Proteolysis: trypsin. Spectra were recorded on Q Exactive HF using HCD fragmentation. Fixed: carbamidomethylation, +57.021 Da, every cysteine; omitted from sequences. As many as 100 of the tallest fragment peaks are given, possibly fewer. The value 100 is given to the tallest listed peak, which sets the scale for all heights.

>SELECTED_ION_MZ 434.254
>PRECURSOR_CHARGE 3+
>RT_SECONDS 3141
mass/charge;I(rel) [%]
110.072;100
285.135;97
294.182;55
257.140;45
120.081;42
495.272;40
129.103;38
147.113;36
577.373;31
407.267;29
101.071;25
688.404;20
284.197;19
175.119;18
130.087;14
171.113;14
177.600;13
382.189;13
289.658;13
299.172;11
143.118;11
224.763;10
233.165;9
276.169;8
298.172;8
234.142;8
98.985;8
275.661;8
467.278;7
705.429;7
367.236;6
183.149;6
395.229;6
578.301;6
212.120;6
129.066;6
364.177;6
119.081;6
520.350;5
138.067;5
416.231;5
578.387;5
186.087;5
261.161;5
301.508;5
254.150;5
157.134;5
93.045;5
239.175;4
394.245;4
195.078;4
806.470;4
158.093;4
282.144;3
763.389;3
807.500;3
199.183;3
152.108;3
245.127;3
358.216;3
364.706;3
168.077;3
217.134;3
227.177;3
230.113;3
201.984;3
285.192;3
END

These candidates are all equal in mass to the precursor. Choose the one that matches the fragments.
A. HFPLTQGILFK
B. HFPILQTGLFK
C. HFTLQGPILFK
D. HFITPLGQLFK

A

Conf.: almost certain
Fragment assignments:
  101.071 imm. Q
  110.072 imm. H
  120.081 imm. F
  129.103 y1-H2O+
  130.087 y1-NH3+
  143.118 internal GI-CO
  147.113 y1+
  158.093 internal QG-CO
  171.113 internal GI
  186.087 internal QG
  199.183 internal IL-CO
  217.134 internal FP-CO
  227.177 internal IL
  230.113 internal TQ
  233.165 internal LF-CO
  245.127 internal FP
  257.140 a2+
  261.161 internal LF
  276.169 y2-H2O+
  284.197 internal GIL
  285.135 b2+
  289.658 b5-H2O++
  294.182 y2+
  299.172 internal QGI
  358.216 internal FPL
  364.177 b3-H2O+
  382.189 b3+
  395.229 y7-NH3++
  407.267 y3+
  467.278 a4+
  495.272 b4+
  520.350 y4+
  577.373 y5+
  688.404 y6-NH3+
  705.429 y6+
  763.389 b7-H2O+
  806.470 y7+